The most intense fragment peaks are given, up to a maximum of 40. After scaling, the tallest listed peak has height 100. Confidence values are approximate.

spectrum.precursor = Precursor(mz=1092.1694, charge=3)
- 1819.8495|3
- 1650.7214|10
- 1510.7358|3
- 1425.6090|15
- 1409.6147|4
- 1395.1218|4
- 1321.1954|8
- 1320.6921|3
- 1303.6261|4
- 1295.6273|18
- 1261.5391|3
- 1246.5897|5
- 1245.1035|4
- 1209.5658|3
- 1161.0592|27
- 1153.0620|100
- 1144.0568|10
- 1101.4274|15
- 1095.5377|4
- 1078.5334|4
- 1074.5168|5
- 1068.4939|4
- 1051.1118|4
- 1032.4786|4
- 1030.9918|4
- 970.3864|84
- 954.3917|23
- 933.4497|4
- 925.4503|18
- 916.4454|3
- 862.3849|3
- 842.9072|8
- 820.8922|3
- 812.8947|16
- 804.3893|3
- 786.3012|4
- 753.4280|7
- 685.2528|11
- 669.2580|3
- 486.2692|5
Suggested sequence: VRTEPGIGPEGNMGTGAPQPNLMPSTPDSGM(ox)Y
Estimated probability: 85%
PTMs: oxidation on M31; Formula: C137H216N38O49S3; Monoisotopic mass: 3273.4740 Da; Precursor mass error: +3.8 ppm; Explained intensity: 71%; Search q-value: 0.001; Protein match: AT-rich interactive domain-containing protein 1A (Arid1a, A2BH40); Location: 1289-1320; Protein's organism: Mus musculus; Order taken from the database: V1-E4, P5-I7, G8-A17, P18-Q19, P20-N21, P24-S25, P27-Y32
What each peak is:
- 1819.8495|3 (unknown)
- 1650.7214|10 (y15)
- 1510.7358|3 (unknown)
- 1425.6090|15 (y13)
- 1409.6147|4 (unknown)
- 1395.1218|4 (unknown)
- 1321.1954|8 (unknown)
- 1320.6921|3 (unknown)
- 1303.6261|4 (unknown)
- 1295.6273|18 (b26++)
- 1261.5391|3 (unknown)
- 1246.5897|5 (unknown)
- 1245.1035|4 (b25++)
- 1209.5658|3 (unknown)
- 1161.0592|27 (unknown)
- 1153.0620|100 (b23++)
- 1144.0568|10 (b23-H2O++)
- 1101.4274|15 (y10)
- 1095.5377|4 (unknown)
- 1078.5334|4 (b22-H2O++)
- 1074.5168|5 (unknown)
- 1068.4939|4 (unknown)
- 1051.1118|4 (unknown)
- 1032.4786|4 (unknown)
- 1030.9918|4 (b21++)
- 970.3864|84 (y9)
- 954.3917|23 (unknown)
- 933.4497|4 (unknown)
- 925.4503|18 (b19++)
- 916.4454|3 (b19-H2O++)
- 862.3849|3 (unknown)
- 842.9072|8 (unknown)
- 820.8922|3 (unknown)
- 812.8947|16 (b17++)
- 804.3893|3 (unknown)
- 786.3012|4 (y7)
- 753.4280|7 (b7)
- 685.2528|11 (y6)
- 669.2580|3 (unknown)
- 486.2692|5 (b4)

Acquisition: The specimen is from Mus musculus. Endogenous BAF complex was immunoprecipitated with an anti-Arid1a antibody from mouse embryonic stem cell nuclear extracts and cross-linked on beads with the MS-cleavable cross-linker DSSO to map protein interaction surfaces. Several independent cross-linking experiments were analysed, revealing cross-links among co-purifying Thrap3, Bclaf1 and Erh. Conditions of this sample: strain: mouse embryonic stem cells; material: nuclear extract; treatment: DSSO cross-linking; extract: anti-ARID1A immunoprecipitation, high-pH reversed-phase fractionated. Cleaved with trypsin. Run on Orbitrap Fusion Lumos, fragmented with CID.